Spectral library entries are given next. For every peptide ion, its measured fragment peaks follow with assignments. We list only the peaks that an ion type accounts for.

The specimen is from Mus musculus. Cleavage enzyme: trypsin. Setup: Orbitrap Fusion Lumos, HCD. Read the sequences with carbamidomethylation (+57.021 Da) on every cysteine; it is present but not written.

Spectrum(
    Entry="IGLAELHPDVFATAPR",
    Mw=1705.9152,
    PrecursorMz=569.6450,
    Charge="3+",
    x=[120.08, 143.12, 157.13, 171.11, 175.12, 185.13, 242.15, 251.15, 284.20, 371.19, 380.19, 444.25, 451.23, 487.26, 515.30, 546.79, 555.79, 612.33, 662.36, 667.85, 676.85, 712.37, 761.43, 768.91, 788.42, 797.42, 876.46, 973.51, 1110.57],
    I=[9, 6, 4, 16, 4, 3, 6, 6, 6, 7, 5, 9, 10, 5, 8, 10, 14, 5, 9, 5, 9, 29, 10, 16, 4, 69, 7, 100, 14],
    annotation=["immonium F", "a2", "internal LA-CO", "b2", "y1", "internal LA", "internal GLA", "internal LH", "b3", "internal GLAE", "internal ELH", "y4", "internal AELH", "y9 2+", "y5", "y10-H2O 2+", "y10 2+", "y11 2+", "y6", "y12-H2O 2+", "y12 2+", "y13 2+", "y7", "y14 2+", "y15-H2O 2+", "y15 2+", "y8", "y9", "y10"]
)
Confidence: 0.99

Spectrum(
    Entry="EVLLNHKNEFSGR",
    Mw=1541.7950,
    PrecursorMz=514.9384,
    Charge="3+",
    x=[175.12, 199.18, 201.12, 211.11, 227.17, 229.12, 252.11, 266.16, 319.17, 324.19, 342.20, 419.21, 438.90, 439.24, 466.24, 487.74, 508.93, 536.25, 544.76, 592.79, 595.28, 601.31, 649.34, 657.85, 658.35, 707.38, 709.33, 816.48, 837.42, 974.48, 1088.51],
    I=[8, 32, 54, 7, 8, 15, 12, 6, 14, 7, 8, 5, 11, 15, 18, 24, 45, 19, 40, 19, 15, 41, 16, 78, 100, 5, 33, 5, 22, 6, 5],
    annotation=["y1", "internal LL-CO", "a2", "b2-H2O", "internal LL", "b2", "internal NH", "internal HK", "y3", "b3-H2O", "b3", "y7 2+", "y11 3+", "y11 3+ iso1", "y4", "y8 2+", "precursor-H2O 3+", "y9-NH3 2+", "y9 2+", "y10-NH3 2+", "y5", "y10 2+", "y11-NH3 2+", "y11 2+", "y11 2+ iso1", "y12 2+", "y6", "b7-H2O", "y7", "y8", "y9"]
)
Confidence: 0.99

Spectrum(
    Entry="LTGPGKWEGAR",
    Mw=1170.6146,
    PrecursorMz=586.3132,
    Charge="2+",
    x=[175.12, 187.14, 215.14, 283.18, 303.18, 340.20, 432.22, 450.74, 479.25, 529.77, 577.31, 618.30, 746.39, 900.47, 957.48, 1058.53],
    I=[17, 17, 10, 14, 9, 94, 10, 58, 100, 71, 19, 32, 10, 24, 37, 10],
    annotation=["y1", "a2", "b2", "internal PGK", "y3", "internal GPGK", "y4", "y8 2+", "y9 2+", "y10 2+", "precursor-H2O 2+", "y5", "y6", "y8", "y9", "y10"]
)
Confidence: 0.99

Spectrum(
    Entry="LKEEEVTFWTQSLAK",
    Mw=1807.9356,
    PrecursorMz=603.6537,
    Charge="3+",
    x=[120.08, 129.10, 130.09, 147.11, 157.13, 159.09, 185.13, 201.12, 218.15, 230.11, 242.19, 408.72, 418.27, 487.21, 546.33, 647.37, 728.39, 811.42, 829.43, 833.45, 976.50, 980.52],
    I=[77, 31, 9, 13, 25, 78, 12, 10, 13, 8, 7, 13, 17, 7, 16, 100, 19, 15, 19, 72, 21, 22],
    annotation=["immonium F", "y1-H2O", "y1-NH3", "y1", "internal LA-CO", "immonium W", "internal LA", "y2-NH3", "y2", "internal TQ", "b2", "y7-NH3 2+", "y4", "internal EEEV", "y5", "y6", "b6", "b7-H2O", "b7", "y7", "b8", "y8"]
)
Confidence: 0.99